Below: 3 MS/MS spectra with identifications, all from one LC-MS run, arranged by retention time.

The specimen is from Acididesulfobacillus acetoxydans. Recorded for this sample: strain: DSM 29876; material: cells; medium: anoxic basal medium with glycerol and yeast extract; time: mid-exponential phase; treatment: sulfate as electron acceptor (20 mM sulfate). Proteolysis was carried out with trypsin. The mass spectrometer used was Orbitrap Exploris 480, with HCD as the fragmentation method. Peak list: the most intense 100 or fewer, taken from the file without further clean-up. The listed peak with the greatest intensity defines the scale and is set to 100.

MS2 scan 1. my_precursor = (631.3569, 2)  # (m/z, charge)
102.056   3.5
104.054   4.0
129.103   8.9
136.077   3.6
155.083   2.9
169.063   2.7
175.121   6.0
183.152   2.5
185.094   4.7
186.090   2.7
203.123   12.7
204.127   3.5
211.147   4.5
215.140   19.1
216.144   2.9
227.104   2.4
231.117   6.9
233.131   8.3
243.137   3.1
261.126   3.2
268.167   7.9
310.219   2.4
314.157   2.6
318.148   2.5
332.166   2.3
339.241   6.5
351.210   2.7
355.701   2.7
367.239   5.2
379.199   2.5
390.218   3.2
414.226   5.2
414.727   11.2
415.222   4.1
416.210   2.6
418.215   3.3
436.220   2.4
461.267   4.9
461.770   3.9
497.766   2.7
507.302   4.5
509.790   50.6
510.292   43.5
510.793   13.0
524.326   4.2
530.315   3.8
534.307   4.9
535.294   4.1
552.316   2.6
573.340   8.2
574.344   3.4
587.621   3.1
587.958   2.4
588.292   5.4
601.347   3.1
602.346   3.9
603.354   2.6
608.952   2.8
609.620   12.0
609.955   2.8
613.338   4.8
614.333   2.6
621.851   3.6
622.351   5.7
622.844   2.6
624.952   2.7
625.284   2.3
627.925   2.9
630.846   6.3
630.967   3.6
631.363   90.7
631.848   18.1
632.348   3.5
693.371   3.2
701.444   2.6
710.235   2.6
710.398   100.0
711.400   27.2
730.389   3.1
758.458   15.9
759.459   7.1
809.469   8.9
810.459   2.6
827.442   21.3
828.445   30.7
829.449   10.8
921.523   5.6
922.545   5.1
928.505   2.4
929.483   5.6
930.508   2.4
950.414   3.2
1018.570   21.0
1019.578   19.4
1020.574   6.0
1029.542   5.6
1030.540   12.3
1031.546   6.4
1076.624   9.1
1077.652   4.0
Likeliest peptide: GQGPLVPGQGPVR
Posterior probability: 99%
Assignments:
- 175.121: y1 +R
- 613.338: y6
- 710.398: y7 +P
- 355.701: y7²⁺
- 809.469: y8 +V
- 922.545: y9 +L
- 1076.624: y11 +GP
- 186.090: b2 +GQ
- 552.316: b6
- 693.371: y7-NH3
- 169.063: b2-NH3
- 436.220: b5-NH3
- 534.307: b6-H2O
- 535.294: b6-NH3
- 622.351: precursor-H2O²⁺
- 622.844: precursor-NH3²⁺
- 268.167: int GPL
- 367.239: int GPLV
- 711.400: y7 13C
Likely also present: MVTTPEAAAAAAR, charge 2, m/z 630.33; its peaks: b2 231.117, b3 332.166, y7 601.347, y8 730.389, y9 827.442, y11 1029.542

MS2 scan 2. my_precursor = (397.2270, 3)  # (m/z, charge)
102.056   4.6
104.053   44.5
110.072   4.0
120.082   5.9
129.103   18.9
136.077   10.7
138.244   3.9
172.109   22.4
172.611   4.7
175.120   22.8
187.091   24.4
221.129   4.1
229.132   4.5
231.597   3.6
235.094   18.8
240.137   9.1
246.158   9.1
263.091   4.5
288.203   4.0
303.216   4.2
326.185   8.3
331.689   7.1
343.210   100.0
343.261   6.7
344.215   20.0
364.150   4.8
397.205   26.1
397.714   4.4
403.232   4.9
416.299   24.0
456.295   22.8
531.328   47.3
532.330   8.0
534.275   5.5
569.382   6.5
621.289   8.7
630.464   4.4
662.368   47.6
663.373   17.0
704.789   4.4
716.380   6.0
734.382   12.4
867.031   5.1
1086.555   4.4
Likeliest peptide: EKEYALLPAR
Posterior probability: 98%
Assignments:
- 175.120: y1 +R
- 246.158: y2 +A
- 343.210: y3 +P
- 172.109: y3²⁺
- 456.295: y4 +L
- 569.382: y5 +L
- 621.289: b5
- 734.382: b6 +L
- 229.132: y2-NH3
- 326.185: y3-NH3
- 240.137: b2-H2O
- 102.056: a1
- 136.077: imm(Y)
- 172.611: y3²⁺ 13C
- 344.215: y3 13C

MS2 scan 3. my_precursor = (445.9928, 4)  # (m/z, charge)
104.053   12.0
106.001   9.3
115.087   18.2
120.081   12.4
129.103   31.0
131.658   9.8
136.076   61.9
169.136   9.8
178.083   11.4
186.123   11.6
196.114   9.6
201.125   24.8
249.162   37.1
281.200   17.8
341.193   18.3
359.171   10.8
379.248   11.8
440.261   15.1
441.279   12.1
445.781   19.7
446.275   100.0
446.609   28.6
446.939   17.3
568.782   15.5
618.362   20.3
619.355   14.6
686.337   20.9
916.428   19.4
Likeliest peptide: KHIPIYLTEDMVGHK
Posterior probability: 90%
Assignments:
- 341.193: y3 +GHK
- 440.261: y4 +V
- 686.337: y6 +DM
- 916.428: y8 +TE
- 379.248: b3 +KHI
- 129.103: y1-H2O
- 104.053: imm(M)
- 136.076: imm(Y)